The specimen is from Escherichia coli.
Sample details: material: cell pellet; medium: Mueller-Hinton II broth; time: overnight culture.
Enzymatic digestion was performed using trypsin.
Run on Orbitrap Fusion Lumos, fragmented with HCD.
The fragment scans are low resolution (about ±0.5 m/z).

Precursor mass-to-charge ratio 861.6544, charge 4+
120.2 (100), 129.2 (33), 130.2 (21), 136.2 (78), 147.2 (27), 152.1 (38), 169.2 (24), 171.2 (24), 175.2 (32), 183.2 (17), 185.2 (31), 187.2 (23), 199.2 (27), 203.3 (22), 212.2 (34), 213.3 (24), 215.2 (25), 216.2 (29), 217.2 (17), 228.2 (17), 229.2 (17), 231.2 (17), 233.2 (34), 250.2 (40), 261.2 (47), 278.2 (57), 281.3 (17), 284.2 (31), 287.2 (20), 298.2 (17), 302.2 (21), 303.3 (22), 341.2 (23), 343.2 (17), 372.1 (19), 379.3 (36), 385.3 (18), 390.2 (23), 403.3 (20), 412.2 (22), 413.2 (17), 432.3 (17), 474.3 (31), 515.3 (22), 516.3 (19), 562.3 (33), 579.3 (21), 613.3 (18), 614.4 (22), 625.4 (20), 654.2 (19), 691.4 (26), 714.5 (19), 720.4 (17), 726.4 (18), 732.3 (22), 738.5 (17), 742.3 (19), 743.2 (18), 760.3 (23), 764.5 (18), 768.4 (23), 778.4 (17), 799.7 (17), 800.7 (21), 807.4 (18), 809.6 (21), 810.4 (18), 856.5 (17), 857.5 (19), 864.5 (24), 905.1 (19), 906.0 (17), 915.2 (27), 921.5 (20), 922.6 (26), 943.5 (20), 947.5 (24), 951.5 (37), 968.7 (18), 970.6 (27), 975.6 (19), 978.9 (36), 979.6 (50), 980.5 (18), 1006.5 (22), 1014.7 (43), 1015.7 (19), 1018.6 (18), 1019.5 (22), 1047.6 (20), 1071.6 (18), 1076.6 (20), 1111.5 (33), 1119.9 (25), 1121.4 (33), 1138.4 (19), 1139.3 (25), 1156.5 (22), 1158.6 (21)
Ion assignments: 147.2 y1+ +K, 303.3 y3+ +GV, 152.1 y3++, 432.3 y4+ +E, 579.3 y5+ +M[Oxidation], 921.5 y8+ +DKV, 1111.5 y9+ +W[Trp->Kynurenin], 864.5 y15++, 915.2 y16++ +T, 978.9 y18++ +GA, 1014.7 y19++ +A, 278.2 b2+ +NY, 379.3 b3+ +T, 768.4 b6+ +PYE, 1156.5 b10+, 129.2 y1-H2O+, 228.2 y2-H2O+, 261.2 b2-NH3+, 807.4 b7-H2O+, 250.2 a2+, 857.5 parent-H2O++++, 120.2 imm F, 136.2 imm Y
Peptide call: NYTPYEGDESFLAGATEATTTLW[Trp->Kynurenin]DKVM[Oxidation]EGVK (85%); other (15%)
Modifications: oxidation to kynurenine on W23 and oxidation on M27; Calculated mass: 3442.5762 Da; Cleavages seen: 14 of 30; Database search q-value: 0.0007; Source protein: Formate acetyltransferase 1 (pflB, P09373); Taxon: Escherichia coli; Observed mass: 3442.588 Da; Residues whose order the peaks leave open: N1-Y2, P4-E6, G7-S10, F11-L12, G14-A15, E17-L22, D24-V26, G29-V30